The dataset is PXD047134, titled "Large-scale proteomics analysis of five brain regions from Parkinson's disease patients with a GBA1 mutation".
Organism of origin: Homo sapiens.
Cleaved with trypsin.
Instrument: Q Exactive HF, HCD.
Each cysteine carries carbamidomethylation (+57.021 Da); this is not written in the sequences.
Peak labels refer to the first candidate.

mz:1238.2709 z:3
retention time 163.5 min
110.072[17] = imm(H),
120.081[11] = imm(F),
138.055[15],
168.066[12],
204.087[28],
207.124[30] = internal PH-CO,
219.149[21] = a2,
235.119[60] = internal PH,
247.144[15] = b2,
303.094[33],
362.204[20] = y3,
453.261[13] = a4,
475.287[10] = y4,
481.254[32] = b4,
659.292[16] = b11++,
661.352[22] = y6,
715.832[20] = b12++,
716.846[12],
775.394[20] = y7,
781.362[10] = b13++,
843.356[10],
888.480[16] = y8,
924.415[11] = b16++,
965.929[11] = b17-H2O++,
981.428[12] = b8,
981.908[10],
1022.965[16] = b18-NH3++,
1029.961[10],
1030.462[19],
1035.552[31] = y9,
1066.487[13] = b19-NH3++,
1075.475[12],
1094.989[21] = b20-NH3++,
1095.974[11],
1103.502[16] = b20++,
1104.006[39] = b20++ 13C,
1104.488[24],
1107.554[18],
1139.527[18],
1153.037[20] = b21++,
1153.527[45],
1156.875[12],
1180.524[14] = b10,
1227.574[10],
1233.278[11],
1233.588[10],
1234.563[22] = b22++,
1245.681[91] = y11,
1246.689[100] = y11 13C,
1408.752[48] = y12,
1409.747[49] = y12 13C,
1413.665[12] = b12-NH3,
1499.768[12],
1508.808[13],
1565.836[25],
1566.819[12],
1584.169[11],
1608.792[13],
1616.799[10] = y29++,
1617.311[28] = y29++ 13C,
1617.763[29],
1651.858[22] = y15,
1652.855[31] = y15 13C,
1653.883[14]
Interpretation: VFPHPQDCAQHLMNGDTLSGVYPIFLNGELSQK (99%)
Calculated mass: 3711.7814 Da | Precursor error: +2.6 ppm | Intensity explained: 68% | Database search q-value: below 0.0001 | Order not shown by the fragments: V1-F2, P3-H4, P5-C8, A9-Q10, N14-D16, T17-L18, S19-G20, P23-I24, G28-E29, S31-K33